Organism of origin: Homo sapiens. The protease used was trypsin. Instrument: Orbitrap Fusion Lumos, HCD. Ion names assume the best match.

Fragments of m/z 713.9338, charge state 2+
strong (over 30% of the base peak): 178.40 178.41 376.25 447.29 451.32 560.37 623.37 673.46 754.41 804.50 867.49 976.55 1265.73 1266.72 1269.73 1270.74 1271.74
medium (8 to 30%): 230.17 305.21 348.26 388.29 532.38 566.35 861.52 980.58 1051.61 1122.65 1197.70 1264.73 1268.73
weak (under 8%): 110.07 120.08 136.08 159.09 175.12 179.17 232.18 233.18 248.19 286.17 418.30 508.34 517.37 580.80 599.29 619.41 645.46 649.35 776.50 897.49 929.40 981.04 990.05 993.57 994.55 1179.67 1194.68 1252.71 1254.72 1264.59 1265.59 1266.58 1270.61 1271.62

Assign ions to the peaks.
{"451.32": "y(1) +K[TMTpro]", "566.35": "y(2) +D", "623.37": "y(3) +G", "754.41": "y(4) +M", "867.49": "y(5) +L", "980.58": "y(6) +I", "1051.61": "y(7) +A", "376.25": "b(1) +[TMTpro]-A", "447.29": "b(2) +A", "560.37": "b(3) +I", "673.46": "b(4) +L", "804.50": "b(5) +M", "861.52": "b(6) +G", "976.55": "b(7) +D", "348.26": "a(1)", "532.38": "a(3)", "645.46": "a(4)", "776.50": "a(5)", "305.21": "cleaved tag"}

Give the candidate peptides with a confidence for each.
[TMTpro]-AAILMGDK[TMTpro]
Confidence in the match: 99%